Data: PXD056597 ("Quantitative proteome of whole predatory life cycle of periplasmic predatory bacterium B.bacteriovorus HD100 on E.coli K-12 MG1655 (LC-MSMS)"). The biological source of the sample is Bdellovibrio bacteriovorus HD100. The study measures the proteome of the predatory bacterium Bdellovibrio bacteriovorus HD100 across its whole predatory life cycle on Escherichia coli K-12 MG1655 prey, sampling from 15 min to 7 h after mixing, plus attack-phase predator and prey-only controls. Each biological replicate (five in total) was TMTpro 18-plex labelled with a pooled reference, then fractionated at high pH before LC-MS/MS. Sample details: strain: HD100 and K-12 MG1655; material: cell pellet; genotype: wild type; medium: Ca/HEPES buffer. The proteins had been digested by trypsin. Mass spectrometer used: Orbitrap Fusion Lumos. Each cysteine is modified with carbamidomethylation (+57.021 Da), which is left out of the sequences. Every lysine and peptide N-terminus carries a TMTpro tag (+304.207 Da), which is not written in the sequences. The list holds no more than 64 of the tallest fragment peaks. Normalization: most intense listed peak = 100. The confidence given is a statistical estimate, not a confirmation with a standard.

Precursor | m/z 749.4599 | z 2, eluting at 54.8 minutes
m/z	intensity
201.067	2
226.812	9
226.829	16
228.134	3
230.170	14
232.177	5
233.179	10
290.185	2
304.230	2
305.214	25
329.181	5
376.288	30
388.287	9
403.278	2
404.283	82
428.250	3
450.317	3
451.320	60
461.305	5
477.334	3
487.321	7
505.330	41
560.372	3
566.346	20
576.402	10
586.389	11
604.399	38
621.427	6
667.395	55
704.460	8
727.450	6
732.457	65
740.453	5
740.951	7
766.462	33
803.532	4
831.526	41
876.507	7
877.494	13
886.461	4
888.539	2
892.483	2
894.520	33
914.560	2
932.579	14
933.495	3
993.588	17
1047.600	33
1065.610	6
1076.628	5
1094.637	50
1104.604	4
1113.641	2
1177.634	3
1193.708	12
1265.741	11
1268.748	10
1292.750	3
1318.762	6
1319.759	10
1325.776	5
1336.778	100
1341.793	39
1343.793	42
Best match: VTVQVTDK, probability 99%
Formula: C54[13C]14H118N12[15N]4O20
Precursor mass error: -0.5 ppm
Intensity explained: 67%
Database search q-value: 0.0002
Fragment annotation: 228.134 (int(VQ)), 305.214 (whole tag), 329.181 (int(TVQ)), 376.288 (a1), 404.283 (b1), 428.250 (int(TVQV)), 451.320 (y1), 477.334 (a2), 487.321 (b2-H2O), 505.330 (b2), 566.346 (y2), 576.402 (a3), 586.389 (b3-H2O), 604.399 (b3), 667.395 (y3), 704.460 (a4), 732.457 (b4), 740.453 (precursor-H2O^2+), 740.951 (precursor-NH3^2+), 766.462 (y4), 803.532 (a5), 831.526 (b5), 876.507 (y5-H2O), 877.494 (y5-NH3), 894.520 (y5), 914.560 (b6-H2O), 932.579 (b6), 993.588 (y6), 1047.600 (b7), 1076.628 (y7-H2O), 1094.637 (y7)